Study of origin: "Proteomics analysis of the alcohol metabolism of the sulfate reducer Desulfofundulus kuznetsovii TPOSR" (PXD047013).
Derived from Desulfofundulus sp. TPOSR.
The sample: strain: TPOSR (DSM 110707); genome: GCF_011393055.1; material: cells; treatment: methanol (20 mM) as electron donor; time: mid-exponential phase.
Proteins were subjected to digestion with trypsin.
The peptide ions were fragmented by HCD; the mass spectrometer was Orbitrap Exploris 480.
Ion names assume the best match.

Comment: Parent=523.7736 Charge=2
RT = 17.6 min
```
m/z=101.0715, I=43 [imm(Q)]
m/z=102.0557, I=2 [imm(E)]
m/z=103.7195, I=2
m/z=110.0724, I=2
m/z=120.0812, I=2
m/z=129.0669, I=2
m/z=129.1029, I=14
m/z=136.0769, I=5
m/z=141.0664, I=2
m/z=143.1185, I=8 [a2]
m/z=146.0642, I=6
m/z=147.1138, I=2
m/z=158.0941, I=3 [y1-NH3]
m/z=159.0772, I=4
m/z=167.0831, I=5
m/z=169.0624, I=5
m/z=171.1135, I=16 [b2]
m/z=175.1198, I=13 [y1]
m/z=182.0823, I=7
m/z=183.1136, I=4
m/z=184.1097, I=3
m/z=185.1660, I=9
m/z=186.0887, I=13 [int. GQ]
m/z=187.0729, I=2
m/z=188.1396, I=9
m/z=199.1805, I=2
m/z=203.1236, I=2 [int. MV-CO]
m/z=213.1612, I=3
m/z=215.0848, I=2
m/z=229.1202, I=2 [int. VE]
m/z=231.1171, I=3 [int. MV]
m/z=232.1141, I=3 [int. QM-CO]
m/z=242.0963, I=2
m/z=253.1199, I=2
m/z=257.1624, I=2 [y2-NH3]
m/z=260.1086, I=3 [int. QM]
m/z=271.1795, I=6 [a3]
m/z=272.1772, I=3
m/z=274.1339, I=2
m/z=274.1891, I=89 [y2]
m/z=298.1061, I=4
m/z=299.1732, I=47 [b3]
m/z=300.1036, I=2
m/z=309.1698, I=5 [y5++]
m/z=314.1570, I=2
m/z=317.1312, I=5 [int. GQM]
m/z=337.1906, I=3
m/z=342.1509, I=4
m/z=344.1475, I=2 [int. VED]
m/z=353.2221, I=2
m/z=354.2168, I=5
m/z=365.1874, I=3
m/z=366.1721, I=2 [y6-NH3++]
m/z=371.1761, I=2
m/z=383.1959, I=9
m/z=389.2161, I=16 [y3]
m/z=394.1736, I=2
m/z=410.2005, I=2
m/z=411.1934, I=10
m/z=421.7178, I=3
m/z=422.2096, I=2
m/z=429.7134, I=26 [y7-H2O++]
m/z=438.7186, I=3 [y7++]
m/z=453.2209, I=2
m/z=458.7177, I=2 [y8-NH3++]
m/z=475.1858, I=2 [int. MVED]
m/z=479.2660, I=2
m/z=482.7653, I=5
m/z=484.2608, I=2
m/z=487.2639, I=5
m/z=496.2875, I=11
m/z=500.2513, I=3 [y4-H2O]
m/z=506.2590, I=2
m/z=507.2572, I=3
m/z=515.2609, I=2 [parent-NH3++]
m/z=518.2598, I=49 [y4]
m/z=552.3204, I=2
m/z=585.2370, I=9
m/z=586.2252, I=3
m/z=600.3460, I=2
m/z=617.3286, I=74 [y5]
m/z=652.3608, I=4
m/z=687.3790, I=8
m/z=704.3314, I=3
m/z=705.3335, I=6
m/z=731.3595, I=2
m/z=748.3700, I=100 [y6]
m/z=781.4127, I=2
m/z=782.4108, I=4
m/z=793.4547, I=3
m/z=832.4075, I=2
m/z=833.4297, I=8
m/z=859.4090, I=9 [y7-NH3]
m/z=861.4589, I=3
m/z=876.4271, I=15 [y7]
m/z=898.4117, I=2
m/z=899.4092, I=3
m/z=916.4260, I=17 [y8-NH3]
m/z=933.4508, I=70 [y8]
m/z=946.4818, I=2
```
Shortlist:
- LGQMVEDVR | 99%
Calculated monoisotopic mass: 1045.5226 Da
Mass error: +9.6 ppm
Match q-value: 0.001
Observed mass: 1045.533 Da
Peptide ends: one end was not made by the enzyme
Order taken from the database: none